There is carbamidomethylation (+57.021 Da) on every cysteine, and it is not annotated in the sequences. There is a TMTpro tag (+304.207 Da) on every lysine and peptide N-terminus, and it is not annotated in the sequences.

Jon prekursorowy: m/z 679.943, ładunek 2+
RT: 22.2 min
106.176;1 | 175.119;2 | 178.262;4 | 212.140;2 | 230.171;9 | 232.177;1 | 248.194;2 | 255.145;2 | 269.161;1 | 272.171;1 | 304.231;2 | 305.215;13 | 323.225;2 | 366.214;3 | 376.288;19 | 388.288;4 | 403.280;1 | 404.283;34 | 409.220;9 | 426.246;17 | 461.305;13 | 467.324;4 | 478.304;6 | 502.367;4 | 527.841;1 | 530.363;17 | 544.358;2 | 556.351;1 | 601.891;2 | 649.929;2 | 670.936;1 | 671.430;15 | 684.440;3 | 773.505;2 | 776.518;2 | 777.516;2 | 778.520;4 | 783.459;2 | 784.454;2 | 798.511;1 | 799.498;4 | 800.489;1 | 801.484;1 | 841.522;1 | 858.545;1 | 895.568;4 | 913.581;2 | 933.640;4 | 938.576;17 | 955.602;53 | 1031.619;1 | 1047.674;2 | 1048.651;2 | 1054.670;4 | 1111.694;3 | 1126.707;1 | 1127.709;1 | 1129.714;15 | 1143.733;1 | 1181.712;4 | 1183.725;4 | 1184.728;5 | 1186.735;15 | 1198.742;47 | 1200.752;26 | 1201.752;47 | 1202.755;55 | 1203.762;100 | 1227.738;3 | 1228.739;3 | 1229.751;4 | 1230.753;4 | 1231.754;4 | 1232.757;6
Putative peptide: VPKPGPR
Confidence in the match: probable, 95%
Mods: only the fixed ones; Molecular formula: C50[13C]14H109N13[15N]4O14; Calculated mass: 1357.8691 Da; Backbone bonds with an ion: 5 of 6; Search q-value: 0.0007; Protein: NADH dehydrogenase [ubiquinone] flavoprotein 2, mitochondrial (Ndufv2, Q9D6J6); Protein's organism: Mus musculus; Order not shown by the fragments: P4-G5
Matched peaks: 175.119 is y1, 255.145 is y2-NH3, 272.171 is y2, 305.215 is cleaved tag, 376.288 is a1, 404.283 is b1, 409.220 is y4-NH3, 426.246 is y4, 478.304 is y6++, 544.358 is b5++, 670.936 is p-H2O++, 671.430 is p-NH3++, 684.440 is internal PKPG, 841.522 is y5-NH3, 858.545 is y5, 933.640 is b3, 938.576 is y6-NH3, 955.602 is y6

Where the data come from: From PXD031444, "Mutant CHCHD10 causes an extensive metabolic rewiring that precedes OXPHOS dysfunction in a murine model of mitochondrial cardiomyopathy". The sample comes from Mus musculus. The protease used was trypsin. Acquisition: HCD on Orbitrap Fusion Lumos.